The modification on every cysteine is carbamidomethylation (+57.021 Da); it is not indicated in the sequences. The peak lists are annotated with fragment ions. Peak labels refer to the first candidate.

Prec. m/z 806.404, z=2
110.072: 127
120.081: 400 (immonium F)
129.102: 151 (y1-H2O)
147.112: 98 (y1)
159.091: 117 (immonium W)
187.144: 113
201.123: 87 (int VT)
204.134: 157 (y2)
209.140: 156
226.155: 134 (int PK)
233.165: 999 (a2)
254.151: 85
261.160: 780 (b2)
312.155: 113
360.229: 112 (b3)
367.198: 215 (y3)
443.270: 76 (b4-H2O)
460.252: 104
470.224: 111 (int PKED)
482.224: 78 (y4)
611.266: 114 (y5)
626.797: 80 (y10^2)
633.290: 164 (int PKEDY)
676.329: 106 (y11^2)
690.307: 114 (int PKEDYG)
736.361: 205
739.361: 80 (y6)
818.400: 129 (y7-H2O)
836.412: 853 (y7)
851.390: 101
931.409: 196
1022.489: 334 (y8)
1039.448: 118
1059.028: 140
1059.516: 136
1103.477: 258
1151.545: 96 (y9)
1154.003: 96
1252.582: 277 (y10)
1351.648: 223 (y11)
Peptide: FIVTEWPKEDYGK - 99%
PTMs: none; Chemical formula: C77H110N16O22; Theoretical neutral mass: 1610.7981 Da; Matched intensity: 76%; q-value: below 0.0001; Precursor neutral mass: 1610.793 Da

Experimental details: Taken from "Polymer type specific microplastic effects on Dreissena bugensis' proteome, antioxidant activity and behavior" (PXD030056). The specimen is from Dreissena rostriformis bugensis. Digestive gland lysed in urea/thiourea/CHAPS buffer, sonicated, reduced, alkylated and trypsin-digested in solution; nano-LC on PepMap C18 (50 cm) with 170 min gradient; Q Exactive HF-X data-dependent acquisition, top 15. Conditions of this sample: material: digestive gland. Digestion was done with trypsin. These spectra were measured on Q Exactive HF-X.